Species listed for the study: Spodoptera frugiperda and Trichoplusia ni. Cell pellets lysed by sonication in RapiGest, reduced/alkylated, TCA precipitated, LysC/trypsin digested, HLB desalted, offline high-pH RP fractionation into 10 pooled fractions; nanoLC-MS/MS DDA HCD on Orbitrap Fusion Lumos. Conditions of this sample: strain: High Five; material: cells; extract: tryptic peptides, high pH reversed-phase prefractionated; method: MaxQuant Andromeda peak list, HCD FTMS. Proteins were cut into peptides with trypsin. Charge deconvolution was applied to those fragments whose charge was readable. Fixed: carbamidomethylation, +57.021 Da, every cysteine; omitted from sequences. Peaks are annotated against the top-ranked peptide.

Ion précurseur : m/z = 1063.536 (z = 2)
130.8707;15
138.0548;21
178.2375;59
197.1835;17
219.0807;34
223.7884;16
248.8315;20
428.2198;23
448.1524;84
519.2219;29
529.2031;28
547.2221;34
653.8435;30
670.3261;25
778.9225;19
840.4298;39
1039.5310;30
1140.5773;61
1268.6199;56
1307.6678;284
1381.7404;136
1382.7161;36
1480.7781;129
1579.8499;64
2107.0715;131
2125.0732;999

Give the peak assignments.
670.3261 is y5, 840.4298 is y7 +GL, 1039.5310 is y9 +AQ, 1140.5773 is y10 +T, 1268.6199 is y11 +Q, 1381.7404 is y12 +L, 1480.7781 is y13 +V, 1579.8499 is y14 +V, 219.0807 is b2 +AM[Oxidation], 448.1524 is b4 +ND, 547.2221 is b5 +V, 529.2031 is b5-H2O, 519.2219 is a5

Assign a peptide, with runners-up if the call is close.
AM[Oxidation]NDVVVLQTAQGLCSYLK, highly likely, 90%; else AM[Oxidation]NDVVVLQTAQGLCSYIK, less likely, 5%

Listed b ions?
b2, b4 and b5.